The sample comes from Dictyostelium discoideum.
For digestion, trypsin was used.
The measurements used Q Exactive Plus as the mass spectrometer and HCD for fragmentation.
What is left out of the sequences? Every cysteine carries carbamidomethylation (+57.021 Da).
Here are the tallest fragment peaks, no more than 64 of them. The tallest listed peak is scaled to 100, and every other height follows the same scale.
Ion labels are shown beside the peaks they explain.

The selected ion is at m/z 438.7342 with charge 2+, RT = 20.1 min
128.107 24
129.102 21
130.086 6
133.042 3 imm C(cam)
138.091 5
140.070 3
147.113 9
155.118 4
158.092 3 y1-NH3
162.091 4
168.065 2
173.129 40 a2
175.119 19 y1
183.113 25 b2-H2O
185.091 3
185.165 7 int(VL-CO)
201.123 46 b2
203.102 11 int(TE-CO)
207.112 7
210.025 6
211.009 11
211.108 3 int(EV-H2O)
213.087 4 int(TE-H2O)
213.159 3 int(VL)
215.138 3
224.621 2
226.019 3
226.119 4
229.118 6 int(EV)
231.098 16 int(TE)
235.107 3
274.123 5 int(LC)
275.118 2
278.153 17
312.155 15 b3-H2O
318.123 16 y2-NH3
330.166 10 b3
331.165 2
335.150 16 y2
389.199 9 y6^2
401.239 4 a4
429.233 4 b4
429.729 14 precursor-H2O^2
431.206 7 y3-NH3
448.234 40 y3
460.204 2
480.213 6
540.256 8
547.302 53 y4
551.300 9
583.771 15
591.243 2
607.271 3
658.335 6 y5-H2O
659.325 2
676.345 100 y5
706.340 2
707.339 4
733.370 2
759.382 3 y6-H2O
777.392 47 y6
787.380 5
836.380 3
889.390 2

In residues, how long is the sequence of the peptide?
Peptide length = 7 residues.

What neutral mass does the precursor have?
Using (m/z − 1.00728) × 2, the mass is 875.454 Da.

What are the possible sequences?
VTEVLCR
Match confidence: almost certain, 99%